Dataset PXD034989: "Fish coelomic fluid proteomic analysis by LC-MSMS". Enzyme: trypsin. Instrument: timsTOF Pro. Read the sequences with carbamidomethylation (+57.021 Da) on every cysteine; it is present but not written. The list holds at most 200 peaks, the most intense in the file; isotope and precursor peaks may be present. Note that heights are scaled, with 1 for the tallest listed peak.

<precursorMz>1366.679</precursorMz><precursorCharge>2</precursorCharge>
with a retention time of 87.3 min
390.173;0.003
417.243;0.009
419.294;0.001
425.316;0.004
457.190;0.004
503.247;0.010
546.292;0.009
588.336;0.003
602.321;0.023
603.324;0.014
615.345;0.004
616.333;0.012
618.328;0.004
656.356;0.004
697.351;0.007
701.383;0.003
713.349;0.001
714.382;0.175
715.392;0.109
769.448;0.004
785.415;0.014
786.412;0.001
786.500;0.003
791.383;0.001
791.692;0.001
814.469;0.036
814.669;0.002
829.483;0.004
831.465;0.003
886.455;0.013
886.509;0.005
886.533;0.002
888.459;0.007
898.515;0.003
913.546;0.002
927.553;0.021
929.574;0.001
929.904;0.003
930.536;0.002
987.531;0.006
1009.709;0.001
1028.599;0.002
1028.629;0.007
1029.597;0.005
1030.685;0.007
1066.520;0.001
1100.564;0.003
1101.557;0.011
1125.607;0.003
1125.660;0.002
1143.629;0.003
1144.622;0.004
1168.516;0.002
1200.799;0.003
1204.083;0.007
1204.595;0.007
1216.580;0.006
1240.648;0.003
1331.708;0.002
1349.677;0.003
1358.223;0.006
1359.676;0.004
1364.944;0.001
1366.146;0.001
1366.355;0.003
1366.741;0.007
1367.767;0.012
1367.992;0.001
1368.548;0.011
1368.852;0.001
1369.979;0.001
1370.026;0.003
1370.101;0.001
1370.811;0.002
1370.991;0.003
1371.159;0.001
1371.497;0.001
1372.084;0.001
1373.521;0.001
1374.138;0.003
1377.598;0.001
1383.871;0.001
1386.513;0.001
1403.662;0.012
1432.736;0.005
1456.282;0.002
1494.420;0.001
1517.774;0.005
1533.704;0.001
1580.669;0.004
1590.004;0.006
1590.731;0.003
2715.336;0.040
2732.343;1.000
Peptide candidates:
- VPEYLIVITDGESTDDVTAPAEELR (confidence 0.90)
Chemical formula: C119H190N28O45; Theoretical neutral mass: 2731.3440 Da; Backbone bonds with an ion: 13 of 24; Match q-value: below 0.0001; Observed mass: 2731.343 Da; Residues whose order the peaks leave open: V1-L5, I6-V7, G11-E12, S13-T14, D16-V17, P20-A21, E23-R25
What each peak is: 417.24 is y3, 546.29 is y4, 714.38 is y6, 785.42 is y7, 886.46 is y8, 1100.56 is y10, 1403.66 is y13, 602.32 is b5, 814.47 is b7, 927.55 is b8, 1028.60 is b9, 1143.63 is b10, 1517.77 is b14, 697.35 is y6-17, 1125.61 is b10-18, 2732.34 is p, 503.25 is int(PEYL), 616.33 is int(PEYLI), 603.32 is b5 13C, 786.41 is y7 13C, 1144.62 is b10 13C